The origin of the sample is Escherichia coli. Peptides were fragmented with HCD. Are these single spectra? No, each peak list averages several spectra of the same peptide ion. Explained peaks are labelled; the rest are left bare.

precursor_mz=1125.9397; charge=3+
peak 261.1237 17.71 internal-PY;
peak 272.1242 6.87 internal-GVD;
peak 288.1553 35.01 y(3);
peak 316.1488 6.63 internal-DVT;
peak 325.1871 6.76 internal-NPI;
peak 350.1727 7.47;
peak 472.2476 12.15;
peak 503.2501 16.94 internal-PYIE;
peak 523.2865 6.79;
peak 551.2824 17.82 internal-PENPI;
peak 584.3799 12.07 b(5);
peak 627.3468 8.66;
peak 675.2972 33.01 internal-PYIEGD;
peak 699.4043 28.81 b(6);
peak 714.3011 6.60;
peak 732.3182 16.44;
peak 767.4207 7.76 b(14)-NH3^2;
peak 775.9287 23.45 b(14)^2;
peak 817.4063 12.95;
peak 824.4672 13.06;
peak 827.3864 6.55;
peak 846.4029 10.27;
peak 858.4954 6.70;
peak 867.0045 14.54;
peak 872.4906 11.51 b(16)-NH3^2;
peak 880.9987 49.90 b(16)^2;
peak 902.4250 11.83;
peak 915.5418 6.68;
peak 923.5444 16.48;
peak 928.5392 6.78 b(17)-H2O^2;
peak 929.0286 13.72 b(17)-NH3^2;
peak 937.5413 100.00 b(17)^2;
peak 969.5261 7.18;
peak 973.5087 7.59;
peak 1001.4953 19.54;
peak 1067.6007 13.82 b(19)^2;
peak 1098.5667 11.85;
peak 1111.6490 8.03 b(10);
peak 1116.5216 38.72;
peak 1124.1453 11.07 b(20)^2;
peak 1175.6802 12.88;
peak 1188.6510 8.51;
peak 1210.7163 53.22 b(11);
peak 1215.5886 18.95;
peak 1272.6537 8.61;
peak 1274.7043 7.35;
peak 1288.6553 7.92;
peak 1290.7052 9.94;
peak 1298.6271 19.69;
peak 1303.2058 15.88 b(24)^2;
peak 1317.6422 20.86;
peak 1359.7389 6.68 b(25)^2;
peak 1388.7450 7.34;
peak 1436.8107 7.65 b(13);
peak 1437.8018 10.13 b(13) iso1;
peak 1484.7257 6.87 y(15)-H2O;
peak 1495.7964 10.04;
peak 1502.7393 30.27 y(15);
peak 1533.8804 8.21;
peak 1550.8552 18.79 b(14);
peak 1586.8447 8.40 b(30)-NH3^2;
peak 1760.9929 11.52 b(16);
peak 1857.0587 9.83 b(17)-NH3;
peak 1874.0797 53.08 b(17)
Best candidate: KITLQN[+0.9840]GKLNVPENPIIPYIEGDGIGVDVTPA (prob. 95%)
PTMs: deamidation on N6
Molecular formula: C152H247N37O49
Calculated mass: 3374.7973 Da
Explained intensity: 63%
Organism: Escherichia coli
Stretches of unproven order: K1-Q5, G7-N10, P12-E13, P15-I16, P18-Y19, E21-G24, G26-V29, T30-A32